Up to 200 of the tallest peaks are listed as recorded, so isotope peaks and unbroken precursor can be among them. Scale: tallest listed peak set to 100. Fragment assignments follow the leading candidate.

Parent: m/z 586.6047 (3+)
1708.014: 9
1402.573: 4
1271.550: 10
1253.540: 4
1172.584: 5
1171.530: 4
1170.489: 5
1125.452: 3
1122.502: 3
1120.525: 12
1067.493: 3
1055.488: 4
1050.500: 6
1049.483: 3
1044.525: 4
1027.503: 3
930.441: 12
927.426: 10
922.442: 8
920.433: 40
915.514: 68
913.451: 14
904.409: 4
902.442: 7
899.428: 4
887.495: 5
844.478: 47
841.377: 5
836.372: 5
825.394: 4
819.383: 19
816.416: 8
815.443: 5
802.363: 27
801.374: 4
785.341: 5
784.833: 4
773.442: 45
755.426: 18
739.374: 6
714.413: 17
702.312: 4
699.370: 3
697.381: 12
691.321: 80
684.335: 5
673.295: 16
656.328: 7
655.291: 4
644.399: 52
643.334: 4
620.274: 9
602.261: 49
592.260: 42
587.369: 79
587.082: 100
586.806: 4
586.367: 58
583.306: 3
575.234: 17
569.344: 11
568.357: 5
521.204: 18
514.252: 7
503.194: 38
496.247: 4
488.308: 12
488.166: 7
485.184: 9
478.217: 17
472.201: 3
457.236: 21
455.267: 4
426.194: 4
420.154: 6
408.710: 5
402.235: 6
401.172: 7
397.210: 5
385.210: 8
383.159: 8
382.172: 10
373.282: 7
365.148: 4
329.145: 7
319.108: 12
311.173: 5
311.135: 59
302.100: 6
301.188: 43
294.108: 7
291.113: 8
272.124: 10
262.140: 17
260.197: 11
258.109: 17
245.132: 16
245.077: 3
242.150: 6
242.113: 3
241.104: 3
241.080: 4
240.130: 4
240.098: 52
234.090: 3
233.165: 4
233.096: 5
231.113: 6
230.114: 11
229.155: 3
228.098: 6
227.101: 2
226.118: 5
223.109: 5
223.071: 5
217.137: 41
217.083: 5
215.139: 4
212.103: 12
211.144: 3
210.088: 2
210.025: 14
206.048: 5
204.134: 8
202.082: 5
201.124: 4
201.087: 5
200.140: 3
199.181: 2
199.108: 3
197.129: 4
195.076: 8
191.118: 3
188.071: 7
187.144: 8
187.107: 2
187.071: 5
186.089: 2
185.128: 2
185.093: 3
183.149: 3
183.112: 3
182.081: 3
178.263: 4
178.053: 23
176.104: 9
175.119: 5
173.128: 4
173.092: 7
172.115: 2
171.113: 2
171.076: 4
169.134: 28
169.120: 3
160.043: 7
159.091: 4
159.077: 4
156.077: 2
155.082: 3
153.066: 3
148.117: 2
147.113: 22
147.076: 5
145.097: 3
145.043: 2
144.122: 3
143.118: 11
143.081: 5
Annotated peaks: 147.11 y1 +K, 262.14 y2 +D, 478.22 y4 +SE, 592.26 y5 +N, 819.38 y7 +QV, 920.43 y8 +T, 159.08 b1 +[Carbamidomethyl]-T, 319.11 b2 +C[Carbamidomethyl], 420.15 b3 +T, 521.20 b4 +T, 620.27 b5 +V, 691.32 b6 +A, 1067.49 b9 +FTQ, 575.23 y5-NH3, 801.37 y7-H2O, 802.36 y7-NH3, 1120.53 y10-H2O, 503.19 b4-H2O, 602.26 b5-H2O, 673.30 b6-H2O, 1049.48 b9-H2O, 291.11 a2, 148.12 y1 isotope
Call: [Carbamidomethyl]-TC[Carbamidomethyl]TTVAFTQVNSEDK, probability 90%
Modifications: carbamidomethylation on the N-terminus and carbamidomethylation on C2 | Molecular formula: C72H116N20O29S | Monoisotopic mass: 1756.7938 Da | Matched intensity: 24% | Bond coverage: 13 of 14 | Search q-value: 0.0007 | Protein match: Large ribosomal subunit protein eL8 (Rpl7a, P12970) | Organism: Mus musculus | Neutral mass: 1756.792 Da | Order not fixed by the main ion series: S12-E13

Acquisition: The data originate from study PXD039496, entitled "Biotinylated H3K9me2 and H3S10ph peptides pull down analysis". The sample originates from Mus musculus. Sample conditions: strain: EGFP-SSC cell line; material: spermatogonial stem cell lysate; treatment: H3K9me2 peptide bait; time: 48 h differentiation co-culture; extract: biotin-streptavidin peptide pull-down, on-bead digest. The peptides result from digestion with trypsin. Note that the instrument was Orbitrap Fusion Lumos. Fragment peaks have been charge-reduced to 1+ wherever their charge could be determined.